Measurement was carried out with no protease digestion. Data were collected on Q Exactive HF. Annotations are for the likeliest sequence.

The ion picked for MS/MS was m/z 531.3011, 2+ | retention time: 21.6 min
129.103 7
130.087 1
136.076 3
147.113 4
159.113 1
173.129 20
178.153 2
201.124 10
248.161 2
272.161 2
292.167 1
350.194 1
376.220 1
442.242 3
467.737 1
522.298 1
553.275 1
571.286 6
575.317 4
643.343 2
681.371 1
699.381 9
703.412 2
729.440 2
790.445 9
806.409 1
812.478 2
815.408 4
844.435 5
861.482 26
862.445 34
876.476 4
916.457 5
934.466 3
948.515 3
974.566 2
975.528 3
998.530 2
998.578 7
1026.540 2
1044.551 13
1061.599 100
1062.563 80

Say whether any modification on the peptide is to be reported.
None to report.

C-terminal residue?
K, lysine.

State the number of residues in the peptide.
10 residues long.

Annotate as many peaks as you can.
147.113 → y1 +K
376.220 → y3 +TQ
575.317 → y5 +AQ
703.412 → y6 +K
790.445 → y7 +S
861.482 → y8 +A
974.566 → y9 +L
201.124 → b2 +SL
272.161 → b3 +A
129.103 → y1-H2O
130.087 → y1-NH3
173.129 → a2
522.298 → parent-H2O 2+
1061.599 → parent

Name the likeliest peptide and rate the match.
  SLASKAQTQK - 0.99
Likely interfering peptide: SLYKEGHTK, 2+, precursor 531.78. Ions: y2 248.161, y4 442.242, y5 571.286, y6 699.381, b7 815.408, y7 862.445, b8 916.457, y8 975.528